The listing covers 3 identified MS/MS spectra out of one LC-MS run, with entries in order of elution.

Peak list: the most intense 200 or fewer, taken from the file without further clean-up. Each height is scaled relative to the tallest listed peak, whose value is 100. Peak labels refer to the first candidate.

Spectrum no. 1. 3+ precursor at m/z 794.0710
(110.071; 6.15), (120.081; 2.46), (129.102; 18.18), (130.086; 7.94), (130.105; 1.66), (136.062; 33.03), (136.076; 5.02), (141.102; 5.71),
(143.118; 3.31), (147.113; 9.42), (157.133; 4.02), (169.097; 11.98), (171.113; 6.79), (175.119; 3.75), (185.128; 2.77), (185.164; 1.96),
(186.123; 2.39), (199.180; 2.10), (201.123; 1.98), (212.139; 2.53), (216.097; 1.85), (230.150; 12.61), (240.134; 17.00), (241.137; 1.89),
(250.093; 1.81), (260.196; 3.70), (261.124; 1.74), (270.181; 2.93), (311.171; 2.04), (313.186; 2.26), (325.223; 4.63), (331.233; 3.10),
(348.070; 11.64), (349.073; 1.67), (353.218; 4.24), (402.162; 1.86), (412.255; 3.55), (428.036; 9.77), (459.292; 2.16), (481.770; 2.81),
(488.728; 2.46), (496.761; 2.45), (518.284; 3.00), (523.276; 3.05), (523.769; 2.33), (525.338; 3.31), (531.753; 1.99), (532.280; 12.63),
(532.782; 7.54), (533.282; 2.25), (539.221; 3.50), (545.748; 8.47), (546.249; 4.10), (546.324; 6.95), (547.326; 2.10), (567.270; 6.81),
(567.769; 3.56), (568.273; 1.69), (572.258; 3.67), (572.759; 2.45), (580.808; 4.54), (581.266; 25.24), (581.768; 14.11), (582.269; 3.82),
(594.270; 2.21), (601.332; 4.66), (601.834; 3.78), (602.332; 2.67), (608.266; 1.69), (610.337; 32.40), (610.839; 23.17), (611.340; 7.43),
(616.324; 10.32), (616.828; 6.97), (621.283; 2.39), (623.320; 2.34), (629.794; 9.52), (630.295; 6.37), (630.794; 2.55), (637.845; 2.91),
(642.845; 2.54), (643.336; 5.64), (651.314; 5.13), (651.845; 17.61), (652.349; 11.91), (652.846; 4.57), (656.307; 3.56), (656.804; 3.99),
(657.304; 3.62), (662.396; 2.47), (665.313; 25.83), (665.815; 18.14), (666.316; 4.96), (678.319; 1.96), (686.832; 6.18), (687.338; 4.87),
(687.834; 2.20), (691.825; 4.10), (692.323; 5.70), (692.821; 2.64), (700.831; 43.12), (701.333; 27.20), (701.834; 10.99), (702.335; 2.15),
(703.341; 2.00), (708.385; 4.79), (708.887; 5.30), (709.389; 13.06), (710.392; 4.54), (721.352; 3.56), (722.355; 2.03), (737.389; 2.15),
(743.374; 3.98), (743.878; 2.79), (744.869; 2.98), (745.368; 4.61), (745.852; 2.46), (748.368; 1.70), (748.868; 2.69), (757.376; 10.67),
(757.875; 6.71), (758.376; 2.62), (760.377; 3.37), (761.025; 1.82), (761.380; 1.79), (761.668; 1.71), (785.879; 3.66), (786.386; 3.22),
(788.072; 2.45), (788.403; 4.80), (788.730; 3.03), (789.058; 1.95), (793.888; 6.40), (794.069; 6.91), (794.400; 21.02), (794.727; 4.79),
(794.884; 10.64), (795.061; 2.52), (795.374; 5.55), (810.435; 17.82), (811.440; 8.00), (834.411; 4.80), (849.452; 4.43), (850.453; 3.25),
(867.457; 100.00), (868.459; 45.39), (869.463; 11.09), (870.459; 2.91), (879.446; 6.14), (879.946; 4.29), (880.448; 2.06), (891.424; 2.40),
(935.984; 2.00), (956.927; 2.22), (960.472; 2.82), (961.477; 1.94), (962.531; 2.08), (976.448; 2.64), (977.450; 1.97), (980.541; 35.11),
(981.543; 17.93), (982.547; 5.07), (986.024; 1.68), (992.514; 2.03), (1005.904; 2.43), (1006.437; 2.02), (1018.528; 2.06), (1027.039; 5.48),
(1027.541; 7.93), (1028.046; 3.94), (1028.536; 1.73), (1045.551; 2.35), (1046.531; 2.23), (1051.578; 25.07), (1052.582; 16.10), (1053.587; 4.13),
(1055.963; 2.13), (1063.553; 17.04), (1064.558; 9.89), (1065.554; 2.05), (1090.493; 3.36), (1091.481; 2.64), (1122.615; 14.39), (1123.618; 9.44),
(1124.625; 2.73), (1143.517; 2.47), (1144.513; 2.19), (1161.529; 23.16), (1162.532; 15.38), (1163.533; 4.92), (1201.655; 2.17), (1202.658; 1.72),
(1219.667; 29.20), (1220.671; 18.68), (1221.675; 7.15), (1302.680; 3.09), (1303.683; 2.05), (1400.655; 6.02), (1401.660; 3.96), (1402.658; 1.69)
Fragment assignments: 147.113 is y(1) +K; 260.196 is y(2) +I; 331.233 is y(3) +A; 459.292 is y(4) +Q; 546.324 is y(5) +S; 709.389 is y(6) +Y; 810.435 is y(7) +T; 867.457 is y(8) +G; 980.541 is y(9) +I; 1051.578 is y(10) +A; 1122.615 is y(11) +A; 1219.667 is y(12) +P; 610.337 is y(12)++; 879.446 is y(17)++; 935.984 is y(18)++ +I; 230.150 is b(2) +TK; 623.320 is b(5) +T[Phospho]VI; 760.377 is b(6) +H; 976.448 is b(8) +TD; 488.728 is b(8)++; 1090.493 is b(9) +N; 545.748 is b(9)++; 1161.529 is b(10) +A; 581.266 is b(10)++; 629.794 is b(11)++ +P; 665.313 is b(12)++ +A; 1400.655 is b(13) +A; 700.831 is b(13)++; 757.376 is b(14)++ +I; 785.879 is b(15)++ +G; 129.102 is y(1)-H2O; 130.086 is y(1)-NH3; 849.452 is y(8)-H2O; 962.531 is y(9)-H2O; 481.770 is y(9)-H2O++; 1201.655 is y(12)-H2O; 601.332 is y(12)-H2O++; 1027.039 is y(20)-H3PO4++; 212.139 is b(2)-H2O; 313.186 is b(3)-H3PO4; 412.255 is b(4)-H3PO4; 525.338 is b(5)-H3PO4; 662.396 is b(6)-H3PO4; 992.514 is b(9)-H3PO4; 496.761 is b(9)-H3PO4++; 1063.553 is b(10)-H3PO4; 1143.517 is b(10)-H2O; 532.280 is b(10)-H3PO4++; 572.258 is b(10)-H2O++; 580.808 is b(11)-H3PO4++; 621.283 is b(11)-NH3++; 616.324 is b(12)-H3PO4++; 656.307 is b(12)-H2O++; 656.804 is b(12)-NH3++; 1302.680 is b(13)-H3PO4; 651.845 is b(13)-H3PO4++; 691.825 is b(13)-H2O++; 692.323 is b(13)-NH3++; 708.385 is b(14)-H3PO4++; 748.368 is b(14)-H2O++; 788.072 is parent-H2O+++; 794.069 is parent+++; 141.102 is int(AP-CO); 143.118 is int(IG-CO); 157.133 is int(AI-CO); 169.097 is int(AP); 171.113 is int(IG); 185.128 is int(AI); 216.097 is int(SQ); 240.134 is int(APA); 311.171 is int(APAA); 353.218 is int(PAAI); 402.162 is int(TDNA); 110.071 is immonium H; 136.076 is immonium Y; 130.105 is y(1)-H2O 13C; 241.137 is int(APA) 13C; 532.782 is b(10)-H3PO4++ 13C; 533.282 is b(10)-H3PO4++ 13C2; 546.249 is b(9)++ 13C; 547.326 is y(5) 13C; 572.759 is b(10)-H2O++ 13C; 581.768 is b(10)++ 13C; 582.269 is b(10)++ 13C2; 601.834 is y(12)-H2O++ 13C; 602.332 is y(12)-H2O++ 13C2; 610.839 is y(12)++ 13C; 611.340 is y(12)++ 13C2; 616.828 is b(12)-H3PO4++ 13C; 630.295 is b(11)++ 13C; 630.794 is b(11)++ 13C2; 652.349 is b(13)-H3PO4++ 13C; 652.846 is b(13)-H3PO4++ 13C2; 657.304 is b(12)-NH3++ 13C; 665.815 is b(12)++ 13C; 666.316 is b(12)++ 13C2; 692.821 is b(13)-NH3++ 13C; 701.333 is b(13)++ 13C; 701.834 is b(13)++ 13C2; 702.335 is b(13)++ 13C3; 708.887 is b(14)-H3PO4++ 13C; 710.392 is y(6) 13C; 748.868 is b(14)-H2O++ 13C; 757.875 is b(14)++ 13C; 758.376 is b(14)++ 13C2; 761.380 is b(6) 13C; 786.386 is b(15)++ 13C; 788.403 is parent-H2O+++ 13C; 811.440 is y(7) 13C; 850.453 is y(8)-H2O 13C; 868.459 is y(8) 13C; 869.463 is y(8) 13C2; 870.459 is y(8) 13C3; 879.946 is y(17)++ 13C; 880.448 is y(17)++ 13C2; 977.450 is b(8) 13C; 981.543 is y(9) 13C; 982.547 is y(9) 13C2; 1027.541 is y(20)-H3PO4++ 13C; 1028.046 is y(20)-H3PO4++ 13C2; 1052.582 is y(10) 13C; 1053.587 is y(10) 13C2; 1064.558 is b(10)-H3PO4 13C; 1065.554 is b(10)-H3PO4 13C2; 1123.618 is y(11) 13C; 1124.625 is y(11) 13C2; 1144.513 is b(10)-H2O 13C; 1162.532 is b(10) 13C; 1163.533 is b(10) 13C2; 1202.658 is y(12)-H2O 13C; 1220.671 is y(12) 13C; 1221.675 is y(12) 13C2; 1303.683 is b(13)-H3PO4 13C; 1401.660 is b(13) 13C; 1402.658 is b(13) 13C2
Ranked matches:
  TKT[Phospho]VIHTDNAPAAIGTYSQAIK: confident
Chemical formula: C101H167N28O36P; Share of listed intensity explained: 81%; Organism: Pseudomonas aeruginosa; Residues whose order the peaks leave open: T1-K2, T3-V4, T7-D8

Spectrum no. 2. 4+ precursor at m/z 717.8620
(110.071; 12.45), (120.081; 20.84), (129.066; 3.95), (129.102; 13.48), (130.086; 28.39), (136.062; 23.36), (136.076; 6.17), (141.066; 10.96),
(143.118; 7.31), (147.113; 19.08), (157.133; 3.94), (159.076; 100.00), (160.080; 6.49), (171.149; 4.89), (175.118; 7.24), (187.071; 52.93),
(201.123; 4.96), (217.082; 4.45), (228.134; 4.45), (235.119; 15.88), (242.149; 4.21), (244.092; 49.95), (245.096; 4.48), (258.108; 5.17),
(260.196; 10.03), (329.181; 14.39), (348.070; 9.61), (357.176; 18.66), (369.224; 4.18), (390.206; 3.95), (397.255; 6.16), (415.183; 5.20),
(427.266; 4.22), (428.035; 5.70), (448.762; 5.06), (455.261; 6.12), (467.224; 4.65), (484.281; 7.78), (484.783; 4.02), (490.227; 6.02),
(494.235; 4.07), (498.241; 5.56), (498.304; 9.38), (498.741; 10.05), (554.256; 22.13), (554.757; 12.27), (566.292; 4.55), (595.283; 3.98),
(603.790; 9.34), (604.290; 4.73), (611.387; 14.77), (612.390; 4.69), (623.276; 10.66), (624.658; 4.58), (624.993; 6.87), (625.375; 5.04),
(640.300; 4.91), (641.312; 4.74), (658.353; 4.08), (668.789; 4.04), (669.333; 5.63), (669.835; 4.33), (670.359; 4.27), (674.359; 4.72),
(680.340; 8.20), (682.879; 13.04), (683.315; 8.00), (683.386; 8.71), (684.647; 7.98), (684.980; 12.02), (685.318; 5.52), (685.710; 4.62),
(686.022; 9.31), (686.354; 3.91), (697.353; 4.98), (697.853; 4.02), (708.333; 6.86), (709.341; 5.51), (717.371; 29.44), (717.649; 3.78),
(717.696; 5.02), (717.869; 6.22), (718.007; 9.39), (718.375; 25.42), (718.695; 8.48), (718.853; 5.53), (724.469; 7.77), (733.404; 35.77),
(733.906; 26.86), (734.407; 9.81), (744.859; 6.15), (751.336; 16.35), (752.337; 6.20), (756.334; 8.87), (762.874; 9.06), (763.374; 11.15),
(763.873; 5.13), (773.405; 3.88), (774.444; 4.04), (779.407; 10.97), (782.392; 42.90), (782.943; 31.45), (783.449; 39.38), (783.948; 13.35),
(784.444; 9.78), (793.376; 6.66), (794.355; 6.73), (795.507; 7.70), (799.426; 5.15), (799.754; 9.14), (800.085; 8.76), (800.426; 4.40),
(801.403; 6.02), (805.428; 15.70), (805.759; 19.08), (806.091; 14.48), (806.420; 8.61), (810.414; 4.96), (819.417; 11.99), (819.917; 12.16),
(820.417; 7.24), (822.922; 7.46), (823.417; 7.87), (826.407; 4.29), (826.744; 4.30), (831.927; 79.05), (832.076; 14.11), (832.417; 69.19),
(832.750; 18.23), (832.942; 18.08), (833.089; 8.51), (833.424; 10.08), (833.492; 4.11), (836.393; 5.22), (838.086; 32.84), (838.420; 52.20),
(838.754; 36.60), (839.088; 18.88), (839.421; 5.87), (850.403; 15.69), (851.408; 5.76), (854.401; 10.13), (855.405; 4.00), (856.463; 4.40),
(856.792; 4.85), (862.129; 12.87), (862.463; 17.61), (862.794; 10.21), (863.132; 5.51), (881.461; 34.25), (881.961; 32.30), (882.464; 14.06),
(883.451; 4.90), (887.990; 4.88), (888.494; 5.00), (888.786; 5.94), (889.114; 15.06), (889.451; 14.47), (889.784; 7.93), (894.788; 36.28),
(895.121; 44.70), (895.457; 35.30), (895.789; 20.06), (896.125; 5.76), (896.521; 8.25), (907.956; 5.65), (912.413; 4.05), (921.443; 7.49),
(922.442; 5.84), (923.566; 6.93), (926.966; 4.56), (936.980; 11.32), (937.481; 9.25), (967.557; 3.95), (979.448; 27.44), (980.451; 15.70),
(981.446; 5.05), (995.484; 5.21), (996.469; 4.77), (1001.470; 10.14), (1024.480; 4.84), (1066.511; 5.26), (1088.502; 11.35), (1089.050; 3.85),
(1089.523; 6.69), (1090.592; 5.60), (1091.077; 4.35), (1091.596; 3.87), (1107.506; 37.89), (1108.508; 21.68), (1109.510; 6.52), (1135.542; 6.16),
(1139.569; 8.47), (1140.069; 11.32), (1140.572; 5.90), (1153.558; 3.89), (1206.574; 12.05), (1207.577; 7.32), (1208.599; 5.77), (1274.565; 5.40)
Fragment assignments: 147.113 is y(1) +K; 260.196 is y(2) +L; 397.255 is y(3) +H; 498.304 is y(4) +T; 611.387 is y(5) +L; 724.469 is y(6) +L; 795.507 is y(7) +A; 923.566 is y(8) +Q; 674.359 is y(11)++ +S[Phospho]EK; 782.392 is y(13)++ +TD; 831.927 is y(14)++ +V; 881.461 is y(15)++ +V; 697.353 is y(18)+++ +AEQ; 1089.050 is y(19)++ +S; 1139.569 is y(20)++ +T; 838.086 is y(22)+++ +PH; 894.788 is y(24)+++ +GL; 187.071 is b(2) +DA; 244.092 is b(3) +G; 357.176 is b(4) +L; 850.403 is b(9); 979.448 is b(10) +E; 490.227 is b(10)++; 1107.506 is b(11) +Q; 554.256 is b(11)++; 1206.574 is b(12) +V; 603.790 is b(12)++; 129.102 is y(1)-H2O; 130.086 is y(1)-NH3; 682.879 is y(12)-H3PO4++; 733.404 is y(13)-H3PO4++; 782.943 is y(14)-H3PO4++; 822.922 is y(14)-H2O++; 936.980 is y(16)-NH3++; 159.076 is a(2); 329.181 is a(4); 129.066 is int(AG); 201.123 is int(VT); 217.082 is int(TD); 228.134 is int(QV); 235.119 is int(PH); 242.149 is int(AGL); 258.108 is int(EQ); 494.235 is int(PHTSA); 623.276 is int(PHTSAE); 110.071 is immonium H; 160.080 is a(2) 13C; 245.096 is b(3) 13C; 554.757 is b(11)++ 13C; 604.290 is b(12)++ 13C; 612.390 is y(5) 13C; 683.386 is y(12)-H3PO4++ 13C; 733.906 is y(13)-H3PO4++ 13C; 734.407 is y(13)-H3PO4++ 13C2; 783.449 is y(14)-H3PO4++ 13C; 783.948 is y(14)-H3PO4++ 13C2; 784.444 is y(14)-H3PO4++ 13C3; 823.417 is y(14)-H2O++ 13C; 838.420 is y(22)+++ 13C; 838.754 is y(22)+++ 13C2; 839.088 is y(22)+++ 13C3; 851.408 is b(9) 13C; 881.961 is y(15)++ 13C; 882.464 is y(15)++ 13C2; 895.121 is y(24)+++ 13C; 895.457 is y(24)+++ 13C2; 895.789 is y(24)+++ 13C3; 937.481 is y(16)-NH3++ 13C; 980.451 is b(10) 13C; 981.446 is b(10) 13C2; 1108.508 is b(11) 13C; 1109.510 is b(11) 13C2; 1140.069 is y(20)++ 13C; 1140.572 is y(20)++ 13C2; 1207.577 is b(12) 13C
Ranked matches:
  DAGLPHTSAEQVVTDS[Phospho]EKQALLTHLK: fairly confident
Chemical formula: C120H199N34O45P; Share of listed intensity explained: 58%; Organism: Pseudomonas aeruginosa; Residues whose order the peaks leave open: D1-A2, P5-H6, T14-D15, S16-K18

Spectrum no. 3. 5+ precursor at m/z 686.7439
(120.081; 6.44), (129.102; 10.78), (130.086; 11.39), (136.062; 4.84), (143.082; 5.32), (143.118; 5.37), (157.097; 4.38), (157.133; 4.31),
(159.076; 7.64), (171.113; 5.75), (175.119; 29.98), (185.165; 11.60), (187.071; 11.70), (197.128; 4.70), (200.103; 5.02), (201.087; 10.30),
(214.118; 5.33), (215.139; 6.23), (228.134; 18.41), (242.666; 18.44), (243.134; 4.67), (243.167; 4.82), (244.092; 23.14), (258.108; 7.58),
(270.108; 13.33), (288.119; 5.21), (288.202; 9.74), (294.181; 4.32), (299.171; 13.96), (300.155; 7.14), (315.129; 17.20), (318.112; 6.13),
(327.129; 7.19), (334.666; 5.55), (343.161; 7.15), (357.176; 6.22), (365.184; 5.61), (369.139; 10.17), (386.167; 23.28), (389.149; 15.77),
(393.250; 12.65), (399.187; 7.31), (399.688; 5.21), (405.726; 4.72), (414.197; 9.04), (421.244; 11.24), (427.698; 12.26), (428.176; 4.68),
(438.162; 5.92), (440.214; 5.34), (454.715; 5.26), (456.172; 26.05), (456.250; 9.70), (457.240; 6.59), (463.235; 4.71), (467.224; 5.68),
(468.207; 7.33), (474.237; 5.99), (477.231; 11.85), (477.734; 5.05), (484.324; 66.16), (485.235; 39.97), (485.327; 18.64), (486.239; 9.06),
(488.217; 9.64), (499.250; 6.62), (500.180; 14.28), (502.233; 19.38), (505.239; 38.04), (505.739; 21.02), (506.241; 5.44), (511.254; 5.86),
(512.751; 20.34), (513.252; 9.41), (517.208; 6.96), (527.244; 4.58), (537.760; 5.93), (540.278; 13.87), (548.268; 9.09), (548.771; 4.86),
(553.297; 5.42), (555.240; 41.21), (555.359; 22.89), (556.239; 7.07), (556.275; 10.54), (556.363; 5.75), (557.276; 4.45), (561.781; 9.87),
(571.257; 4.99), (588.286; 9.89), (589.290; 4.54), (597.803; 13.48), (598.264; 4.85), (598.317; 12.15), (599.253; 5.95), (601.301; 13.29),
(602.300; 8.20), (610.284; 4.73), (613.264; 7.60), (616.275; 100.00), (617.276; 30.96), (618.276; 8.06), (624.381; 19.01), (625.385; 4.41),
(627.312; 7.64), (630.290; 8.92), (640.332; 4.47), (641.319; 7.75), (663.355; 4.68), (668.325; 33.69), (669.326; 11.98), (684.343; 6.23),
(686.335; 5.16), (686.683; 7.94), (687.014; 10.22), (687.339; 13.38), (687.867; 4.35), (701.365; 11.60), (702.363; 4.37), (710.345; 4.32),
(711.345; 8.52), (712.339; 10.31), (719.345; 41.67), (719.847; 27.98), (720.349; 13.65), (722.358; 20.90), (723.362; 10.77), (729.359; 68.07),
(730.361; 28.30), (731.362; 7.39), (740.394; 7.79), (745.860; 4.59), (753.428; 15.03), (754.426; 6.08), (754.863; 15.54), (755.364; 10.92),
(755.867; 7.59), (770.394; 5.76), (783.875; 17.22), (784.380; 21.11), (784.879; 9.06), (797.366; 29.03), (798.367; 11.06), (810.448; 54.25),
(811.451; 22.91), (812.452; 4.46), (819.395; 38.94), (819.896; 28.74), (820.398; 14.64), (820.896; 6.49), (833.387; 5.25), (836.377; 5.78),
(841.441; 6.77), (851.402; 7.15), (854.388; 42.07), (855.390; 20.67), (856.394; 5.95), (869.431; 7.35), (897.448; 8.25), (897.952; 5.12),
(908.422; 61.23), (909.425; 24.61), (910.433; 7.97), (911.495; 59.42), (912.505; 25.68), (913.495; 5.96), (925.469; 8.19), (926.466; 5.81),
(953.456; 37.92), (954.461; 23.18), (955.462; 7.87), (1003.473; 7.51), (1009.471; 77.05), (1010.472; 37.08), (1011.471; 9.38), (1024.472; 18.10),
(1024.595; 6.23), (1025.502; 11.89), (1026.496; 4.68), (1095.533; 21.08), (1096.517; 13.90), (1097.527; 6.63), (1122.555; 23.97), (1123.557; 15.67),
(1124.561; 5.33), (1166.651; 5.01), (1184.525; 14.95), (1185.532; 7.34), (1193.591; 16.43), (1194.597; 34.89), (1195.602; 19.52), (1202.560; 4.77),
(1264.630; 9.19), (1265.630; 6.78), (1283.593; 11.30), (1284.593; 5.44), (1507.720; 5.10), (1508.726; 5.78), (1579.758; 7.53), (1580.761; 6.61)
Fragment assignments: 175.119 is y(1) +R; 288.202 is y(2) +I; 484.324 is y(4) +PV; 242.666 is y(4)++; 555.359 is y(5) +A; 722.358 is y(6) +S[Phospho]; 851.402 is y(7) +E; 908.422 is y(8) +G; 454.715 is y(8)++; 1009.471 is y(9) +T; 505.239 is y(9)++; 1122.555 is y(10) +I; 561.781 is y(10)++; 1193.591 is y(11) +A; 1264.630 is y(12) +A; 1507.720 is y(14) +NE; 228.134 is b(2) +VQ; 299.171 is b(3) +A; 485.235 is b(5) +GE; 616.275 is b(6) +M; 729.359 is b(7) +I; 1184.525 is b(12); 1283.593 is b(13) +V; 624.381 is y(6)-H3PO4; 753.428 is y(7)-H3PO4; 833.387 is y(7)-H2O; 810.448 is y(8)-H3PO4; 405.726 is y(8)-H3PO4++; 911.495 is y(9)-H3PO4; 456.250 is y(9)-H3PO4++; 1166.651 is y(12)-H3PO4; 467.224 is b(5)-H2O; 468.207 is b(5)-NH3; 598.264 is b(6)-H2O; 599.253 is b(6)-NH3; 711.345 is b(7)-H2O; 712.339 is b(7)-NH3; 457.240 is a(5); 701.365 is a(7); 129.102 is int(GV-CO); 143.082 is int(AA); 143.118 is int(VA-CO); 157.097 is int(GV); 159.076 is int(TG); 171.113 is int(VA); 187.071 is int(GE); 197.128 is int(PV); 200.103 is int(QA); 201.087 is int(EA); 214.118 is int(VN); 215.139 is int(IT); 243.134 is int(IE); 244.092 is int(NE); 258.108 is int(AGE); 270.108 is int(PGD); 288.119 is int(TGE); 300.155 is int(IEG); 315.129 is int(NEA); 318.112 is int(GEM); 327.129 is int(PGDG); 343.161 is int(VNE); 357.176 is int(EGVA); 386.167 is int(QAGE); 389.149 is int(AGEM); 414.197 is int(AVNE); 456.172 is int(PGDGE); 555.240 is int(PGDGEV); 243.167 is y(4)++ 13C; 485.327 is y(4) 13C; 486.239 is b(5) 13C; 505.739 is y(9)++ 13C; 506.241 is y(9)++ 13C2; 556.239 is int(PGDGEV) 13C; 556.363 is y(5) 13C; 617.276 is b(6) 13C; 618.276 is b(6) 13C2; 625.385 is y(6)-H3PO4 13C; 702.363 is a(7) 13C; 723.362 is y(6) 13C; 730.361 is b(7) 13C; 731.362 is b(7) 13C2; 754.426 is y(7)-H3PO4 13C; 811.451 is y(8)-H3PO4 13C; 812.452 is y(8)-H3PO4 13C2; 909.425 is y(8) 13C; 910.433 is y(8) 13C2; 912.505 is y(9)-H3PO4 13C; 1010.472 is y(9) 13C; 1011.471 is y(9) 13C2; 1123.557 is y(10) 13C; 1124.561 is y(10) 13C2; 1185.532 is b(12) 13C; 1265.630 is y(12) 13C; 1284.593 is b(13) 13C; 1508.726 is y(14) 13C
Ranked matches:
  VQAGEMIPGDGEVIEGVAAVNEAAITGES[Phospho]APVIR: fairly confident
Chemical formula: C143H238N39O54PS; Share of listed intensity explained: 57%; Organism: Pseudomonas aeruginosa; Residues whose order the peaks leave open: V1-Q2, G4-E5, P8-E12, I14-V20, N21-E22, P31-V32

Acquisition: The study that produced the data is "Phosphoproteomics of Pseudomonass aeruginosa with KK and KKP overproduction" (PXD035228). The sample derives from Pseudomonas aeruginosa PAO1. Sample conditions: strain: PAO1; genotype: overexpression of pfkA-pfkB-pfpC (KKP) from pHERD20T; treatment: L-arabinose induction; medium: LB with ampicillin. Enzymatic digestion was performed using trypsin. The instrument was Q Exactive HF, and the fragmentation method was HCD.